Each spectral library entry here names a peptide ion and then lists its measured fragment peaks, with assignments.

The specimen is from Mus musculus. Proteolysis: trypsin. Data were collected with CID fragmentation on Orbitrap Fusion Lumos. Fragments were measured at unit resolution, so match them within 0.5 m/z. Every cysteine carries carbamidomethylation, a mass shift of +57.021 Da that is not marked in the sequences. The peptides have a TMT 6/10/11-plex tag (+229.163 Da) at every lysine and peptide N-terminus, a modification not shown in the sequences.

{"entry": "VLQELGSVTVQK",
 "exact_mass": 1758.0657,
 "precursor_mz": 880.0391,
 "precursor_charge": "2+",
 "mzs": [329.26, 344.06, 376.39, 442.40, 504.33, 570.45, 603.30, 658.84, 671.21, 699.35, 704.41, 749.46, 758.65, 781.62, 800.91, 802.56, 803.39, 812.35, 813.35, 826.50, 835.77, 847.73, 852.36, 853.37, 855.00, 856.77, 857.83, 858.62, 859.49, 861.93, 864.31, 865.33, 867.58, 869.34, 871.09, 890.30, 895.71, 920.96, 922.33, 926.36, 939.18, 939.94, 947.66, 956.40, 977.03, 1037.48, 1055.44, 1056.35, 1060.66, 1091.60, 1156.69, 1189.65, 1237.61, 1238.43, 1255.70, 1316.78, 1317.81, 1383.77, 1430.92, 1530.02, 1600.98, 1602.00, 1603.99, 1604.93],
 "intensities": [11, 4, 11, 10, 11, 11, 8, 13, 5, 31, 23, 3, 4, 3, 5, 4, 9, 18, 4, 24, 4, 6, 11, 3, 4, 7, 7, 16, 5, 7, 4, 5, 4, 11, 35, 7, 6, 100, 5, 4, 3, 9, 33, 9, 8, 10, 9, 4, 16, 4, 5, 12, 7, 4, 5, 14, 13, 9, 31, 4, 12, 11, 8, 4],
 "ann": ["b1", "", "y1", "b2", "y2", "b3", "y3", "", "", "b4", "y4", "", "", "", "", "", "y5", "b5", "b5 isotope", "", "", "", "b6-NH3", "b6-NH3 isotope", "", "", "", "", "", "", "", "", "", "b6", "prec-H2O²⁺", "", "", "", "", "", "", "", "y7", "b7", "", "b8-H2O", "b8", "b8 isotope", "y8", "", "b9", "y9", "b10-H2O", "b10-H2O isotope", "b10", "", "", "b11", "y11", "", "", "", "", ""]}
How sure: very high, 99%

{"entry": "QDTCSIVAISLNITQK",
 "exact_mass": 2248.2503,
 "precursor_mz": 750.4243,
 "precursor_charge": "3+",
 "mzs": [376.23, 504.37, 517.39, 529.15, 536.25, 552.72, 584.10, 587.44, 605.37, 609.18, 617.63, 636.41, 643.80, 648.96, 651.60, 652.72, 666.20, 673.19, 675.36, 681.32, 686.68, 692.58, 693.53, 695.72, 700.45, 702.73, 706.28, 711.26, 720.29, 722.11, 724.17, 726.75, 727.80, 729.04, 732.26, 733.34, 734.44, 735.68, 736.46, 738.43, 739.08, 741.35, 759.40, 763.64, 772.75, 775.78, 788.97, 790.44, 803.67, 807.86, 823.03, 824.37, 829.02, 832.37, 835.66, 873.45, 875.51, 886.74, 899.04, 946.37, 947.74, 952.80, 1113.33, 1217.82],
 "intensities": [36, 27, 18, 12, 25, 27, 17, 15, 31, 41, 16, 23, 37, 25, 16, 22, 13, 14, 13, 16, 20, 25, 37, 17, 48, 16, 44, 30, 14, 17, 16, 14, 15, 73, 37, 18, 36, 25, 33, 41, 24, 43, 15, 13, 14, 20, 16, 17, 18, 26, 100, 13, 14, 23, 19, 55, 13, 14, 13, 14, 19, 16, 20, 17],
 "ann": ["y1", "y2", "", "", "", "b8²⁺", "", "", "y3", "y9²⁺ or b9²⁺", "", "", "b10-H2O²⁺", "", "", "", "", "", "", "", "", "", "", "", "b11-H2O²⁺ or y4-H2O", "", "", "", "", "", "", "", "", "", "", "", "b4", "", "", "", "", "", "", "", "", "", "", "", "", "", "b13²⁺", "", "", "y5", "", "b14²⁺", "", "", "", "", "", "", "", ""]}
How sure: very high, 99%

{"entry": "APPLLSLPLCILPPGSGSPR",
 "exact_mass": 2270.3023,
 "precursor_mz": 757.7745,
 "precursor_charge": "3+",
 "mzs": [272.15, 280.23, 371.15, 377.82, 393.27, 395.88, 416.24, 452.22, 461.34, 465.29, 483.25, 484.24, 485.40, 502.16, 503.28, 509.87, 560.23, 561.18, 566.42, 570.84, 574.88, 580.23, 597.27, 598.27, 600.91, 608.36, 615.26, 637.31, 646.34, 657.45, 675.94, 684.32, 688.73, 694.22, 702.91, 706.16, 718.23, 719.20, 720.26, 721.37, 724.27, 736.31, 737.40, 745.52, 779.36, 790.49, 791.67, 797.34, 808.33, 860.54, 867.49, 903.46, 904.60, 921.62, 928.46, 980.45, 1000.53, 1131.79, 1140.52, 1200.88, 1217.68, 1350.77, 1517.99, 1519.01],
 "intensities": [4, 8, 10, 27, 8, 7, 2, 15, 8, 2, 6, 9, 4, 4, 3, 8, 23, 3, 16, 3, 5, 5, 17, 14, 18, 6, 9, 3, 30, 100, 30, 6, 5, 12, 46, 3, 10, 5, 4, 22, 7, 69, 25, 8, 6, 9, 4, 6, 7, 3, 20, 16, 3, 96, 3, 5, 7, 5, 3, 3, 3, 4, 18, 5],
 "ann": ["y2", "", "", "y8²⁺", "", "", "y4", "", "b7²⁺", "", "", "", "", "", "", "b8²⁺", "y6", "y6 isotope", "b9²⁺", "y11²⁺", "", "", "", "", "", "b4", "", "", "b10²⁺", "y7", "y13²⁺", "", "", "b11-H2O²⁺", "b11²⁺", "", "", "", "", "b5", "", "y8-H2O", "y8-H2O isotope", "", "", "b6-H2O", "b6-H2O isotope", "", "", "", "y9", "b7-H2O", "b7-H2O isotope", "b7", "", "y10", "", "b9", "y11", "", "", "y13", "b12", "b12 isotope"]}
How sure: very high, 99%

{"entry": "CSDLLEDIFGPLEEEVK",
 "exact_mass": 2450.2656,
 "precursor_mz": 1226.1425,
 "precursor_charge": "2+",
 "mzs": [475.28, 563.78, 592.27, 598.18, 644.31, 705.19, 756.29, 857.35, 862.27, 873.67, 930.73, 948.11, 979.82, 981.82, 1044.16, 1062.43, 1063.45, 1072.43, 1073.40, 1084.67, 1112.50, 1113.47, 1129.48, 1130.44, 1138.01, 1156.25, 1159.77, 1168.01, 1175.57, 1176.53, 1185.45, 1206.19, 1208.67, 1250.50, 1261.84, 1276.67, 1277.69, 1290.07, 1322.56, 1323.44, 1327.72, 1332.95, 1360.20, 1364.07, 1373.93, 1379.65, 1389.63, 1390.81, 1420.22, 1425.71, 1456.89, 1457.80, 1504.95, 1506.00, 1523.67, 1556.68, 1616.87, 1635.01, 1666.67, 1719.79, 1720.70, 1747.79, 1860.88, 1975.82],
 "intensities": [27, 19, 48, 18, 20, 24, 32, 23, 22, 21, 22, 35, 100, 21, 18, 91, 54, 37, 28, 22, 21, 35, 67, 66, 22, 29, 27, 21, 47, 31, 24, 23, 41, 36, 51, 27, 81, 21, 43, 41, 21, 17, 35, 23, 17, 30, 56, 89, 26, 24, 25, 48, 35, 39, 29, 21, 20, 21, 19, 33, 17, 18, 50, 19],
 "ann": ["y2", "", "b3", "", "", "b4", "", "", "y5", "", "y14²⁺", "", "", "", "", "b7", "b7 isotope", "y7", "y7 isotope", "", "y8-NH3", "", "y8", "", "", "", "", "", "b8", "b8 isotope", "", "", "", "", "", "y9", "", "", "b9", "b9 isotope", "", "", "", "", "", "b10", "y10", "", "", "", "", "", "y11", "y11 isotope", "", "", "y12-NH3", "", "", "", "", "", "", ""]}
How sure: very high, 99%